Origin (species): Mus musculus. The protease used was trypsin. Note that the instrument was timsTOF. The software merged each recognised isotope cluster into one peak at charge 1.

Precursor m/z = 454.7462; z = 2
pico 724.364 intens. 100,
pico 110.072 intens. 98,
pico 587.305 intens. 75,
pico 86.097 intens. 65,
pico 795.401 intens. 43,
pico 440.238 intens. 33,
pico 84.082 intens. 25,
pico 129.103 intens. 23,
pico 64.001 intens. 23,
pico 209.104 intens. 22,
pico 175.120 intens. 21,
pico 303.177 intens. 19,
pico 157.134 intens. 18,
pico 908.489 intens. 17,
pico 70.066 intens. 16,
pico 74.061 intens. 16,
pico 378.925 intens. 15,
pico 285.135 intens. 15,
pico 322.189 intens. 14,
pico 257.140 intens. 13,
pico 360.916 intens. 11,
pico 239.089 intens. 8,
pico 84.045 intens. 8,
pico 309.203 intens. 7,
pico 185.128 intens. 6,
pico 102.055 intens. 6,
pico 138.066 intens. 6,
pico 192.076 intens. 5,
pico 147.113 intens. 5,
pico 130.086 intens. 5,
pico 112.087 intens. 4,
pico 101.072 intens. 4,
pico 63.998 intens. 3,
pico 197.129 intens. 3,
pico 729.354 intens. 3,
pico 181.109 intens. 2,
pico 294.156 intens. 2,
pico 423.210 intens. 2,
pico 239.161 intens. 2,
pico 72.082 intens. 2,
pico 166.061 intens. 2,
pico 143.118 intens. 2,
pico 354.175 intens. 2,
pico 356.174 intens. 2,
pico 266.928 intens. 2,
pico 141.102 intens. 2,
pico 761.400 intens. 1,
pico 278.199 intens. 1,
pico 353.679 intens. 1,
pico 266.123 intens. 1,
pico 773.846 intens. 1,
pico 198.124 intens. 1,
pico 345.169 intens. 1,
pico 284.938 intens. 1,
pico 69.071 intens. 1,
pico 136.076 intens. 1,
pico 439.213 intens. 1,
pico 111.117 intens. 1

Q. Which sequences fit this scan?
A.
1. IAHFHQR: high

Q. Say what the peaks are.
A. 175.120 is y1 +R, 303.177 is y2 +Q, 440.238 is y3 +H, 587.305 is y4 +F, 294.156 is y4++, 724.364 is y5 +H, 795.401 is y6 +A, 185.128 is b2 +IA, 322.189 is b3 +H, 423.210 is y3-NH3, 354.175 is y5-NH3++, 157.134 is a2, 908.489 is prec, 181.109 is int AH-CO, 209.104 is int AH, 257.140 is int HF-CO, 266.123 is int HQ, 285.135 is int HF, 356.174 is int AHF, 84.045 is imm Q-NH3, 86.097 is imm L/I, 101.072 is imm Q, 110.072 is imm H, 112.087 is imm R-NH3

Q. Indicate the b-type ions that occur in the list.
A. b2 and b3.

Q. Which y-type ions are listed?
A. y1, y2, y3, y4, y5 and y6.

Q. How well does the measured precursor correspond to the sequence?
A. The calculated value is m/z 454.7461, and the resulting error is +0.2 ppm.